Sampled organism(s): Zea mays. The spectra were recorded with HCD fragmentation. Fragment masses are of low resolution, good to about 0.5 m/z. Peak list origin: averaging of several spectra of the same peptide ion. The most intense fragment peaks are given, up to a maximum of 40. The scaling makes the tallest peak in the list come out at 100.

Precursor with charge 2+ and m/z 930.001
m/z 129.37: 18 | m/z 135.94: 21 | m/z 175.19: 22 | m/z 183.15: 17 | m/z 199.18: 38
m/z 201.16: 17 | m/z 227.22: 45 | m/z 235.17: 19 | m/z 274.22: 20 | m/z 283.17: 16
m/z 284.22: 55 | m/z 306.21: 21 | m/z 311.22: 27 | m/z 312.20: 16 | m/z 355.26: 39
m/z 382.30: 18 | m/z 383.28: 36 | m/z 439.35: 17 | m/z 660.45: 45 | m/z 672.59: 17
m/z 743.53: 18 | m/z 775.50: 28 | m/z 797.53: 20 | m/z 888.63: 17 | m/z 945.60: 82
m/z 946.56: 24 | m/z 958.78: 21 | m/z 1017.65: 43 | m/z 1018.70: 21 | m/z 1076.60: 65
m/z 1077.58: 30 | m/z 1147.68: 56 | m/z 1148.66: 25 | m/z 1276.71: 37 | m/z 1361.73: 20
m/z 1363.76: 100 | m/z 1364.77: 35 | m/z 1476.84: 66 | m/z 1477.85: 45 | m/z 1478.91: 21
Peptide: LLGVLSEAMGLDTEALAR
Certainty: very high
Other possibilities: none close
Monoisotopic mass: 1857.9870 Da
Intensity explained: 66%
Cleavages seen: 12 of 17
Order not fixed by the main ion series: T13-A17
Fragment assignments: 175.19 [y1]; 199.18 [a2]; 227.22 [b2]; 284.22 [b3]; 383.28 [b4]; 660.45 [y6]; 775.50 [y7]; 888.63 [y8]; 945.60 [y9]; 946.56 [y9 isotope]; 1076.60 [y10]; 1077.58 [y10 isotope]; 1147.68 [y11]; 1148.66 [y11 isotope]; 1276.71 [y12]; 1363.76 [y13]; 1364.77 [y13 isotope]; 1476.84 [y14]; 1477.85 [y14 isotope]